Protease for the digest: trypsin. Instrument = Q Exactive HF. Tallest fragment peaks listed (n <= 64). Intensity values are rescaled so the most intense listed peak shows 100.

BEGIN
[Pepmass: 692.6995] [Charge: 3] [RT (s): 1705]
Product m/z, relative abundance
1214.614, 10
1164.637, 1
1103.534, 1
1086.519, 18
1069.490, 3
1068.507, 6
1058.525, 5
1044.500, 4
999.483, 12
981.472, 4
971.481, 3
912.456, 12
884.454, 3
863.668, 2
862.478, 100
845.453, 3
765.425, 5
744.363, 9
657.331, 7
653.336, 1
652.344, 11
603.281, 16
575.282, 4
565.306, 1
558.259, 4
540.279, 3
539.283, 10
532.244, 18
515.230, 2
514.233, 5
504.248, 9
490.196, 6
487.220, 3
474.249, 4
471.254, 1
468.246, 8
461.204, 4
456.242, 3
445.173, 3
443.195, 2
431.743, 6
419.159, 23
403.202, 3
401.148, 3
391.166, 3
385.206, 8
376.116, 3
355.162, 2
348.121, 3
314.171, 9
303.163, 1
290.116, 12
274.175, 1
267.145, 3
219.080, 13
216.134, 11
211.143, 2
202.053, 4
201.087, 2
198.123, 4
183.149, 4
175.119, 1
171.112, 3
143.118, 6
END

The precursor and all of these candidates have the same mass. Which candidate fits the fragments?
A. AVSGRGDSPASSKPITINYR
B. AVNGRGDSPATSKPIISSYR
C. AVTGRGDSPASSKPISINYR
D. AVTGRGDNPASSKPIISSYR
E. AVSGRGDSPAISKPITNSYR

C
Ion types: b and y; matched: 3 for A, 2 for B, 14 for C, 3 for D and 2 for E.

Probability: 99%
Marked peaks:
- 862.478: y7
- 1086.519: b12
- 912.456: b10
- 999.483: b11
- 652.344: y5
- 216.134: int SK
- 1214.614: b13
- 744.363: b8
- 657.331: b7
- 1068.507: b12-H2O
- 431.743: y7^2
- 143.118: a2
- 765.425: y6
- 1058.525: a12
- 198.123: int SK-H2O
- 183.149: int PI-CO
- 981.472: b11-H2O
- 171.112: b2
- 1069.490: b12-NH3
- 845.453: y7-NH3
- 884.454: a10
- 211.143: int PI
- 1164.637: y10
- 175.119: y1
- 471.254: int PASSK
- 565.306: y4